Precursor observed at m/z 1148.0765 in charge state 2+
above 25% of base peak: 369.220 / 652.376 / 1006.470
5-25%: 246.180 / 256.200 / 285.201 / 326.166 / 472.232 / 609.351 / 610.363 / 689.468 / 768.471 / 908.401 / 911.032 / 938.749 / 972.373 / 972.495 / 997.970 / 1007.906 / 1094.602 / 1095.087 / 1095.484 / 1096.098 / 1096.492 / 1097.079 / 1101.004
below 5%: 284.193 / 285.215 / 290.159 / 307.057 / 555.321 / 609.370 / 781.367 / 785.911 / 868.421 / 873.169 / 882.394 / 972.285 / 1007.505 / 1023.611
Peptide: (cam)-LLPVEPC(cam)DLTEGFDPSVPPR, probability 0.40; alternatively another sequence or form, probability 0.60
Annotation: 256.20 a2+, 284.19 b2+, 326.17 int PVE, 369.22 y3+, 555.32 y5+, 609.37 b5+, 652.38 y6+, 908.40 y16++, 997.97 y18-NH3++, 1006.47 y18++

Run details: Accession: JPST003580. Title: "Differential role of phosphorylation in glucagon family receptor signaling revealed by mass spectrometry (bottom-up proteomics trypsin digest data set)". Sampled organism(s): Homo sapiens. The sample: strain: FreeStyle 293-F; material: cells; treatment: vehicle (DMSO); time: 10 min. The proteins underwent trypsin digestion.